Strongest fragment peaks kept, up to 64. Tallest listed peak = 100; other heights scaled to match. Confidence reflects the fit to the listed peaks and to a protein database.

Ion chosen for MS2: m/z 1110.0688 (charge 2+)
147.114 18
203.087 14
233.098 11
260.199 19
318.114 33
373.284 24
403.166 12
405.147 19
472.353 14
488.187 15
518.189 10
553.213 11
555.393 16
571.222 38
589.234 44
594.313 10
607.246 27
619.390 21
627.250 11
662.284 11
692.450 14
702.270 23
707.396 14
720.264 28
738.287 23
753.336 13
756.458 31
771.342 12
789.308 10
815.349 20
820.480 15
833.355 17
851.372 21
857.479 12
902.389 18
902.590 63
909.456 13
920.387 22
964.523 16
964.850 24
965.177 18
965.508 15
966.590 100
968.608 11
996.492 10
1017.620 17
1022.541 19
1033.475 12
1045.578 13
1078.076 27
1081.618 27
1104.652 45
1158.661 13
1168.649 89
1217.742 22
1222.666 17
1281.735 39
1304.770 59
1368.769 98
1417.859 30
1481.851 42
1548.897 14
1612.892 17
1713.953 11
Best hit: MADSTTMLSISDPIHM[+15.9949]VLIK
Assignment confidence: very high
Runners-up: none
Modifications: oxidation on M16; Formula: C95H163N23O31S3; Error: +8.2 ppm; Backbone bonds with an ion: 16 of 19; Source protein: Centrosomal protein of 76 kDa (CEP76, Q8TAP6); Taxon: Homo sapiens; Observed mass: 2218.123 Da; Residues whose order the peaks leave open: M1-A2, P13-H15
Identified fragments: 966.590 -> y(8); 1368.769 -> y(12); 1168.649 -> y(10); 902.590 -> y(8)-CH4SO; 1304.770 -> y(12)-CH4SO; 1104.652 -> y(10)-CH4SO; 589.234 -> b(6)-H2O; 1481.851 -> y(13); 1281.735 -> y(11); 318.114 -> b(3); 1417.859 -> y(13)-CH4SO; 1078.076 -> p-CH4SO^2; 1081.618 -> y(9); 607.246 -> b(6); 373.284 -> y(3); 738.287 -> b(7); 1217.742 -> y(11)-CH4SO; 920.387 -> b(9)-H2O; 619.390 -> y(5); 851.372 -> b(8); 260.199 -> y(2); 405.147 -> b(4); 147.114 -> y(1); 1017.620 -> y(9)-CH4SO; 833.355 -> b(8)-H2O; 1612.892 -> y(14); 555.393 -> y(5)-CH4SO; 488.187 -> b(5)-H2O; 692.450 -> y(6)-CH4SO; 707.396 -> internal-PIHM[+15.9949]VL; 472.353 -> y(4); 203.087 -> b(2); 1548.897 -> y(14)-CH4SO; 857.479 -> y(15)^2; 1033.475 -> b(10)-H2O; 1713.953 -> y(15); 233.098 -> internal-TM; 594.313 -> internal-PIHM[+15.9949]V

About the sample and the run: The sample was obtained from Homo sapiens. The proteins were cleaved with trypsin. How were the ions fragmented? By HCD.